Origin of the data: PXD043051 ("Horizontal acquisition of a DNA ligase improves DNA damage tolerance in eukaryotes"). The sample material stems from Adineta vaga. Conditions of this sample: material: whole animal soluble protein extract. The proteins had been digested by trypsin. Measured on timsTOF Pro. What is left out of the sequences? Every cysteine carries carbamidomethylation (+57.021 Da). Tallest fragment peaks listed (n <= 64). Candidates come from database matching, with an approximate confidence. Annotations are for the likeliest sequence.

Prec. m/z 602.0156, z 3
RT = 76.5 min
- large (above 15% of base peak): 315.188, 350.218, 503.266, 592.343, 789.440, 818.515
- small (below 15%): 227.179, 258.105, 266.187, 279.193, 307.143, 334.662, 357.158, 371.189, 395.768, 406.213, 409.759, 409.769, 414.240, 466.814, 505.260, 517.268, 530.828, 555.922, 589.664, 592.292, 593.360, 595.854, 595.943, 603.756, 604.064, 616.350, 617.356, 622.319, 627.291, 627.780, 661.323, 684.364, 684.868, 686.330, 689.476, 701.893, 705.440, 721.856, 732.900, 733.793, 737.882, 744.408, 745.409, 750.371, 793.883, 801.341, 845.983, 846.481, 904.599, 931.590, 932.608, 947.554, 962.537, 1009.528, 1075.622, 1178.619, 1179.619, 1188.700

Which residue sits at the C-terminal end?
Lysine [K].

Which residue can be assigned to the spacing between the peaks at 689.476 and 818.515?
Here the gap is 129.039, a match for glutamate (E) with its residue mass of 129.043.

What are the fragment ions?
b2 227.18 | y2 307.14 | internal-LVH 350.22 | internal-PVC 357.16 | y3 406.21 | b7++ 409.76 | y4 503.27 | b9++ 530.83 | y5 616.35 | b6 689.48 | y12++ 732.90 | y6 744.41 | y13++ 789.44 | b7 818.52 | y14++ 845.98 | y14++ iso1 846.48 | b8 931.59 | b10 1188.70

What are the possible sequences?
LLLVHIELEQIPVCK
How sure: very high, 99%

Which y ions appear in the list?
y2, y3, y4, y5, y6, y12, y13 and y14.